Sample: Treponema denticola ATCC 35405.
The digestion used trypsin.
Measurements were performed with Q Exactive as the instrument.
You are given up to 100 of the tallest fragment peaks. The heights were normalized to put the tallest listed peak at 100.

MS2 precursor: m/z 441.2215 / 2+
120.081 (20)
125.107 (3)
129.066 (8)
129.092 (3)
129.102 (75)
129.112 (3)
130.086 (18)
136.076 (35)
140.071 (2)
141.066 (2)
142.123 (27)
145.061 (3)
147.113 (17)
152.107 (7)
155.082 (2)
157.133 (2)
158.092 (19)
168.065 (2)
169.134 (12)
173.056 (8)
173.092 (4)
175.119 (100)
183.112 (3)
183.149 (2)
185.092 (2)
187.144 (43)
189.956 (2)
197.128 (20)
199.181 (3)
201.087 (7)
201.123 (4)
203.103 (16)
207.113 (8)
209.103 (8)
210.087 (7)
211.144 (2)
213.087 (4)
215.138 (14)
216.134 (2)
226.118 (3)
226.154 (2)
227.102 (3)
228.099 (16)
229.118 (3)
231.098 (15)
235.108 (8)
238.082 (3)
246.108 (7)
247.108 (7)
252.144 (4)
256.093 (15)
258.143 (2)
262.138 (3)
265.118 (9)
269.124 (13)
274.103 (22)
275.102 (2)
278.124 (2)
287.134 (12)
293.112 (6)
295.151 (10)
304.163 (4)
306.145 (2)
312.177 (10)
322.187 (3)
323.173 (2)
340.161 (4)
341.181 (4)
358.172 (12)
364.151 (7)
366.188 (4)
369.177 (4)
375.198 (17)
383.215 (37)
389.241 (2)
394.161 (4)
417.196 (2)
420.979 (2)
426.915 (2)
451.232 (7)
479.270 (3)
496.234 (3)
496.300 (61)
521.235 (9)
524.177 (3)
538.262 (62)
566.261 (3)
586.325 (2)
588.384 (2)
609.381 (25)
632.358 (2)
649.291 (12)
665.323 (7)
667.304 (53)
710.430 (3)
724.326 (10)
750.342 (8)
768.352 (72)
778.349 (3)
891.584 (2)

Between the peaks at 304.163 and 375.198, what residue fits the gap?
The spacing of 71.035 matches alanine (A), whose residue mass is 71.037.

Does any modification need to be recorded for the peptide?
No, none.

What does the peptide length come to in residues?
A total of 7 residues.

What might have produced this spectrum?
1. ITEYAER (99%)

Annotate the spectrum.
129.112: immonium R
136.076: immonium Y
158.092: y1-17
173.092: int(AE-28)
175.119: y1
187.144: a2
197.128: b2-18
201.087: int(AE)
203.103: int(TE-28)
207.113: int(YA-28)
213.087: int(TE-18)
215.138: b2
231.098: int(TE)
235.108: int(YA)
265.118: int(EY-28)
275.102: int(EY-18)
287.134: y2-17
293.112: int(EY)
304.163: y2
358.172: y3-17
364.151: int(EYA)
375.198: y3
394.161: int(TEY)
521.235: y4-17
538.262: y4
649.291: y5-18
667.304: y5
750.342: y6-18
768.352: y6
Looks chimeric with: DGTIIAHR, 2+, precursor 441.74. Ions: b2 173.056, b3 274.103, y2 312.177, y3 383.215, y4 496.300, y5 609.381, y6 710.430